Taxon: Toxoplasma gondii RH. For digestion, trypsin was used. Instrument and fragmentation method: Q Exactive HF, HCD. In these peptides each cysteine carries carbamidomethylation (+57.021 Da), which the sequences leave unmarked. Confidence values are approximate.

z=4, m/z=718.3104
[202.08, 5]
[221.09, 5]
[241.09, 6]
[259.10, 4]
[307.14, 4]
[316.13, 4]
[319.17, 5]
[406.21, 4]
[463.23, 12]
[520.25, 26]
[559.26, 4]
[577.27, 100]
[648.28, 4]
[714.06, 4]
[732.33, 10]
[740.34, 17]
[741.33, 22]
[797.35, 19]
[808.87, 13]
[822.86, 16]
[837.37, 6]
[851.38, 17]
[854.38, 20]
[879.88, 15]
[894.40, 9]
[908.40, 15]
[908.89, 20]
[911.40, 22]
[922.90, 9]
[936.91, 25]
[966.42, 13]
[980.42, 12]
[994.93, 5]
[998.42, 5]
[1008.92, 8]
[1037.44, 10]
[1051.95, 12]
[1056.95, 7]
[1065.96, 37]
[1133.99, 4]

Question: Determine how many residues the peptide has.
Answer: The peptide is 35 residues long.

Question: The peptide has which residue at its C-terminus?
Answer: That is arginine (R).

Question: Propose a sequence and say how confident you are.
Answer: GGSGGSYGRGSRGGSGGSYGGGGSGGGYGGGSGSR - 99%

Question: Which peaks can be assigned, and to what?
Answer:
b3: 202.08
internal YG: 221.09
b4-H2O: 241.09
b4: 259.10
b5: 316.13
y3: 319.17
y4: 406.21
y5: 463.23
y6: 520.25
y7-H2O: 559.26
y7: 577.27
precursor-NH3(4+): 714.06
b18-H2O(2+): 732.33
y8: 740.34
b18(2+): 741.33
y9: 797.35
b19(2+): 822.86
b20(2+): 851.38
y10: 854.38
b21(2+): 879.88
b22(2+): 908.40
y11: 911.40
b23(2+): 936.91
b24(2+): 980.42
y12: 998.42
b25(2+): 1008.92
b26(2+): 1037.44
b27-H2O(2+): 1056.95
b27(2+): 1065.96

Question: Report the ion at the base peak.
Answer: The peak at m/z 577.27 belongs to y7, i.e. the last 7 residues (GGGSGSR), charge 1+.

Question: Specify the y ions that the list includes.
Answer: y3, y4, y5, y6, y7, y8, y9, y10, y11 and y12.

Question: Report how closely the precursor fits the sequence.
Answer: The deviation from the calculated m/z of 718.3100 is +0.6 ppm.

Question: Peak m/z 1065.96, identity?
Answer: That's b27(2+) at m/z 1065.96, in other words the first 27 residues (GGSGGSYGRGSRGGSGGSYGGGGSGGG), charge 2+.